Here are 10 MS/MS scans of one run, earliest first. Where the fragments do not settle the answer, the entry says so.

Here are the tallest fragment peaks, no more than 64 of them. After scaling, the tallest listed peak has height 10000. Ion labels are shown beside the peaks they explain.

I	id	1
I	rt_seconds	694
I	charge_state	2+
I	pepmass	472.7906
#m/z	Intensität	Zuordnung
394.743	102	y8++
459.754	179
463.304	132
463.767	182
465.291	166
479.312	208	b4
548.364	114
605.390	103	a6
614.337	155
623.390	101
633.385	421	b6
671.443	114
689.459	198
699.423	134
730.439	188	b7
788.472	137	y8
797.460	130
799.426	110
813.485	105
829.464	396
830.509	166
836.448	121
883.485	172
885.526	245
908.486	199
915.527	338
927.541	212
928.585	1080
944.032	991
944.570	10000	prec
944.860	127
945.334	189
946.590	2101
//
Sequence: RPPKPGPPV [0.90]
Mods: none; Source protein: Matrix metalloproteinase-15 (MMP15, P51511); Measured neutral mass: 943.567 Da; Residues whose order the peaks leave open: P2-K4, P5-G6, P8-V9

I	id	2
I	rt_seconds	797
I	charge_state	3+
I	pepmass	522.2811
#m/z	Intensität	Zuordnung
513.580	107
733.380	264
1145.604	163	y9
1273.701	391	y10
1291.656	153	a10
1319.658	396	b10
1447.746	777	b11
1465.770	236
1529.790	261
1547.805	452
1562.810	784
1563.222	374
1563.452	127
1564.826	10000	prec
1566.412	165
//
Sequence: YQKYHDRTNLKV [0.90]
Mods: none; Source protein: Large ribosomal subunit protein bL35m (MRPL35, Q9NZE8); Measured neutral mass: 1563.821 Da; Residues whose order the peaks leave open: Y1-Q2, Y4-L10

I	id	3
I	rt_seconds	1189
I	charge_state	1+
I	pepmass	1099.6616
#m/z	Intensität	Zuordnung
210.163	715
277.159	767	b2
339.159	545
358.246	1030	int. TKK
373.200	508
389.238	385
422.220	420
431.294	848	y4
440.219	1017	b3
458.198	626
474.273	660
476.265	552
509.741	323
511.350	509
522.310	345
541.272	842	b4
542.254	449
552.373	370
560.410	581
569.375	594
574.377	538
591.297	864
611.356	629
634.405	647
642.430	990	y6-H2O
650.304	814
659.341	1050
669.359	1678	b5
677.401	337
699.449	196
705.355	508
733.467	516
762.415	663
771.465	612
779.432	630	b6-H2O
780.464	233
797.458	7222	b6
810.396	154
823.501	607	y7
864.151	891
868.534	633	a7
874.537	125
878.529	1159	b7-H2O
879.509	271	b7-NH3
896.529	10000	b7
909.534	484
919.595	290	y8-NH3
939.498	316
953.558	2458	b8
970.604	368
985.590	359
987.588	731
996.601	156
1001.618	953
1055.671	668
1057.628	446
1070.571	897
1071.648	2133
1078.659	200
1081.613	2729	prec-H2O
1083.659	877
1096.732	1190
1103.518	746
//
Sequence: YLYTKKVGK [0.99]
Mods: none; Source protein: Large ribosomal subunit protein eL34 (RPL34, P49207); Measured neutral mass: 1098.654 Da; Residues whose order the peaks leave open: Y1-L2

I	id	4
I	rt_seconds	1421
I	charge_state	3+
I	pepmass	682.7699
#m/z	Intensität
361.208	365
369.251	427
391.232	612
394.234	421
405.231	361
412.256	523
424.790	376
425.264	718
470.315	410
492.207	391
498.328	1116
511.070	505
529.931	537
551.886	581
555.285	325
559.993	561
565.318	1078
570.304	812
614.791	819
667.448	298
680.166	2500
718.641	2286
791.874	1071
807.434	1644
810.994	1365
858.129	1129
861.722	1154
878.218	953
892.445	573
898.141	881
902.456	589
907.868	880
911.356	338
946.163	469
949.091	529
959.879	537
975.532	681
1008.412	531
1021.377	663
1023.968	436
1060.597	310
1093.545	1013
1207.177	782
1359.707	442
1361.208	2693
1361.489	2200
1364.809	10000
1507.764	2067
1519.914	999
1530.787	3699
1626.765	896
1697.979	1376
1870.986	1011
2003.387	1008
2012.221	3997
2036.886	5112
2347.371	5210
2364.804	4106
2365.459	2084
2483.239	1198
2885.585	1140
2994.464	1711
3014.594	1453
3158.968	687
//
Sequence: unknown
Measured neutral mass: 2045.288 Da

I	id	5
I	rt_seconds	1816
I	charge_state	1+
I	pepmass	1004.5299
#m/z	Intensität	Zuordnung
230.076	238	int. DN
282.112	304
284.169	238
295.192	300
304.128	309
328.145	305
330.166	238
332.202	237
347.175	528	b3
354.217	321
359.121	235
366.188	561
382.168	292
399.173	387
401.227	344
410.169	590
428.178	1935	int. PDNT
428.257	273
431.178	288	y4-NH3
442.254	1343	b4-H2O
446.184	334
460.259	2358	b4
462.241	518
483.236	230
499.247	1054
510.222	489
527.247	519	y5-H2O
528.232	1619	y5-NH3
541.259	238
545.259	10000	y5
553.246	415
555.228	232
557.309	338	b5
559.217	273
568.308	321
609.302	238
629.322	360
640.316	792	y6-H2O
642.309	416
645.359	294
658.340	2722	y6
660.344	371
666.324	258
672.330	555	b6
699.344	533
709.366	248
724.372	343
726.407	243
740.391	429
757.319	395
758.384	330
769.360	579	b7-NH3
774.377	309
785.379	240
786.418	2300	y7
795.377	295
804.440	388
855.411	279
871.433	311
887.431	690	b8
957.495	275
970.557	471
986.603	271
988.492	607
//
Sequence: SMKLPDNTV [0.90]
Mods: none; Source protein: Ladinin-1 (LAD1, O00515); Measured neutral mass: 1003.523 Da; Residues whose order the peaks leave open: S1-M2, N7-T8

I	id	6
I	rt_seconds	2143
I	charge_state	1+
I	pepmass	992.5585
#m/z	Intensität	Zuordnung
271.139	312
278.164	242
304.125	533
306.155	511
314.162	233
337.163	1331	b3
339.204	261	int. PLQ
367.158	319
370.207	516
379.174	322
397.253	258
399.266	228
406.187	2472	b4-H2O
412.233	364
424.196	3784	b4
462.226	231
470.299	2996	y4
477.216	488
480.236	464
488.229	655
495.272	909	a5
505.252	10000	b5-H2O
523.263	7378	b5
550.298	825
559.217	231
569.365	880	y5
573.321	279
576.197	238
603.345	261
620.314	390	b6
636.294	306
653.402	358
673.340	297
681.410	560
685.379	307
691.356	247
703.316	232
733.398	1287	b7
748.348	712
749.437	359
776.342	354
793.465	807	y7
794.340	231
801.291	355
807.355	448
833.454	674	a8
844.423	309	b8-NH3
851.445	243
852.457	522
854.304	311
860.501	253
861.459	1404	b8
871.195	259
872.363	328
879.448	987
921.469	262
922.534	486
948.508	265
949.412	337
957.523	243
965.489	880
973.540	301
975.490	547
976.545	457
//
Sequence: AQHSVPLQL [0.99]
Mods: none; Source protein: Tumor necrosis factor receptor type 1-associated DEATH domain protein (TRADD, Q15628); Measured neutral mass: 991.551 Da; Residues whose order the peaks leave open: A1-Q2

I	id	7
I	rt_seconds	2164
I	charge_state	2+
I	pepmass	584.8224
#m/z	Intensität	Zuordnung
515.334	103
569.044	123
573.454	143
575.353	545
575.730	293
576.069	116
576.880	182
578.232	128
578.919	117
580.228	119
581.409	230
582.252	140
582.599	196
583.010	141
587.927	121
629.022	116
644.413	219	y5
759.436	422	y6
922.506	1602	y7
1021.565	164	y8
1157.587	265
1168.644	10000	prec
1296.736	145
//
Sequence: FVYDEVRKL [0.95]
Mods: none; Source protein: Sodium/potassium-transporting ATPase subunit alpha-1 (ATP1A1, P05023); Measured neutral mass: 1167.630 Da; Residues whose order the peaks leave open: E5-L9

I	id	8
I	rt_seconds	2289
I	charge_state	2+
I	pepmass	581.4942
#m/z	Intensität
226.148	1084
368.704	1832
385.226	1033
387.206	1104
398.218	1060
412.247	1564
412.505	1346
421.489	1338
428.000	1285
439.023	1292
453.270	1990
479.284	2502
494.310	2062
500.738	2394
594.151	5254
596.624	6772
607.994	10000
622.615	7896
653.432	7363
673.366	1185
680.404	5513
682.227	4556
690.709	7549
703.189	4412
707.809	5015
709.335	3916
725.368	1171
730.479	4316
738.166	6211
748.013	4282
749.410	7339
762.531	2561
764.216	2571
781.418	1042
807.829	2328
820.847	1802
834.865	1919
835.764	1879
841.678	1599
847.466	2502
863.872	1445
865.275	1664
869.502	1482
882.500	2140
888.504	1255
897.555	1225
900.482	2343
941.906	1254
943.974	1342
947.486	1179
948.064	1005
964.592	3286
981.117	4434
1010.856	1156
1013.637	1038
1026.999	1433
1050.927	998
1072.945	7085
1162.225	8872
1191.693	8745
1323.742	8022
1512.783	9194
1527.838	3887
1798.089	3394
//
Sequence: none found
Measured neutral mass: 1160.974 Da

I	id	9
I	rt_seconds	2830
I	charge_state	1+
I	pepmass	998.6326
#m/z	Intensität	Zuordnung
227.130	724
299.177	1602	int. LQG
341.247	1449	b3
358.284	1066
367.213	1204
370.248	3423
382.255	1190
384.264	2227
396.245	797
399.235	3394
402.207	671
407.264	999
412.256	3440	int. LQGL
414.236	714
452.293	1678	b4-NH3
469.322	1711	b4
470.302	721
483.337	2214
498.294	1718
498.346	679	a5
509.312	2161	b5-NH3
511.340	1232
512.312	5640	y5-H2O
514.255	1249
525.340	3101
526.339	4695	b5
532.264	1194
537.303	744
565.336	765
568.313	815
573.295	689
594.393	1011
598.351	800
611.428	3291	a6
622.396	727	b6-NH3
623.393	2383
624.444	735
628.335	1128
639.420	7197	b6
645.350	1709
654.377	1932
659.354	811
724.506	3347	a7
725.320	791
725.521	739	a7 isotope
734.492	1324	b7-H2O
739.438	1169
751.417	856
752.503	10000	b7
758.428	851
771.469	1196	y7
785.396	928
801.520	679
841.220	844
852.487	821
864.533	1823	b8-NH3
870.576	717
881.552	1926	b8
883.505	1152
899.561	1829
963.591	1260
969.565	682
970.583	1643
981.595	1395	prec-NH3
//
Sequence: KVLQGLIEV [0.99]
Mods: none; Source protein: Integrator complex subunit 1 (INTS1, Q8N201); Measured neutral mass: 997.625 Da; Residues whose order the peaks leave open: K1-V2

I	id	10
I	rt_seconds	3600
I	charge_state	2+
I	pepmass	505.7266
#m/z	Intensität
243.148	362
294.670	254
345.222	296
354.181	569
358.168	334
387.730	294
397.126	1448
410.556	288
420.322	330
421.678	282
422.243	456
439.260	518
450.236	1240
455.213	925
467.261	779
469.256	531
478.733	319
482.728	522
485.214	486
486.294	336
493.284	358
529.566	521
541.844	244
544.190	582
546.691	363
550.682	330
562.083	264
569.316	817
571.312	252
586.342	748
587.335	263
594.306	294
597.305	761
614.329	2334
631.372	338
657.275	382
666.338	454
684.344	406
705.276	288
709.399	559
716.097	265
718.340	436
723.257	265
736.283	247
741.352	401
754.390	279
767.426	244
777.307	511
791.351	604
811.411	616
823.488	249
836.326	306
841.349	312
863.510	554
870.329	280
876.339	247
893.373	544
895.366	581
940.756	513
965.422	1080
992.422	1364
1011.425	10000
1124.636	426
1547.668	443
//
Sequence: not identified
Measured neutral mass: 1009.439 Da

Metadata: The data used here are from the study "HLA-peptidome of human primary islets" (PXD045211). Organism(s): Homo sapiens. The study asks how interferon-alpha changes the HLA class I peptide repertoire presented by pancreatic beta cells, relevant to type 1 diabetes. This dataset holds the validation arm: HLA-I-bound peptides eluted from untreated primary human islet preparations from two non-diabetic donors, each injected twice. Sample details: material: pancreatic islets; clinical group: non-diabetic donor; treatment: none (untreated); extract: HLA class I-bound peptides (W6/32 immunoprecipitation). These are peptides measured without any protease digest. Acquisition instrument: timsTOF SCP.